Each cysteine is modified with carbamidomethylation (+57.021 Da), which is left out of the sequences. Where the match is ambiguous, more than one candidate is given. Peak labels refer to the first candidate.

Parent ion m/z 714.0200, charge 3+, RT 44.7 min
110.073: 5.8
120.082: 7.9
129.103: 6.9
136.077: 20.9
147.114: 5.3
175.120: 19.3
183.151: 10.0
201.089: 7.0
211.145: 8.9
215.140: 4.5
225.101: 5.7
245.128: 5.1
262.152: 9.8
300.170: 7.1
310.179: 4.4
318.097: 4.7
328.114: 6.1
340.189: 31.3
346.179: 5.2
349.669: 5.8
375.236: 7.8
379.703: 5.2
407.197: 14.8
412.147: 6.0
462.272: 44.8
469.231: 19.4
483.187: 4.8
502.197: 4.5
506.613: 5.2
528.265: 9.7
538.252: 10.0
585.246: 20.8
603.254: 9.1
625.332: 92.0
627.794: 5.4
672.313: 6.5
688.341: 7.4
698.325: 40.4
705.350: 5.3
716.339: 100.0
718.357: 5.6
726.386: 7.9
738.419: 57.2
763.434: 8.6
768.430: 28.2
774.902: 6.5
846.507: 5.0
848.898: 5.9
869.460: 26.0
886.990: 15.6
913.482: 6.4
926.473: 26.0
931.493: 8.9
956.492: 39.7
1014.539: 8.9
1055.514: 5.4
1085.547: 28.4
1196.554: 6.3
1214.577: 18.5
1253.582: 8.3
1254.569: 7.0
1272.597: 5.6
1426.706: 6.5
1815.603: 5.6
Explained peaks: y1+ at 175.120 | y2+ at 262.152 | y3+ at 375.236 | y4+ at 462.272 | y5+ at 625.332 | y6+ at 738.419 | y7+ at 869.460 | y8+ at 956.492 | y9+ at 1085.547 | y10+ at 1214.577 | b2+ at 225.101 | b5+ at 603.254 | b6+ at 716.339 | b7++ at 407.197 | b8+ at 926.473 | b9+ at 1055.514 | b9++ at 528.265 | y2-NH3+ at 245.128 | y10-H2O+ at 1196.554 | b5-H2O+ at 585.246 | b6-H2O+ at 698.325 | b6-H2O++ at 349.669 | b11-H2O+ at 1253.582 | b11-NH3+ at 1254.569 | b11-NH3++ at 627.794 | a6+ at 688.341 | int(LP-CO) at 183.151 | int(LP) at 211.145 | int(TL) at 215.140 | int(PLE) at 340.189 | int(PLEE) at 469.231 | imm. H at 110.073 | imm. Y at 136.077
ID: HSNYTLPLEESMLYSISR - confident
PTMs: none; Calculated mass: 2139.0307 Da; Bond coverage: 14 of 17; Taxon: Homo sapiens; Precursor neutral mass: 2139.038 Da

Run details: The sample analysed here came from Homo sapiens. Proteolysis: trypsin. Frag. method: HCD.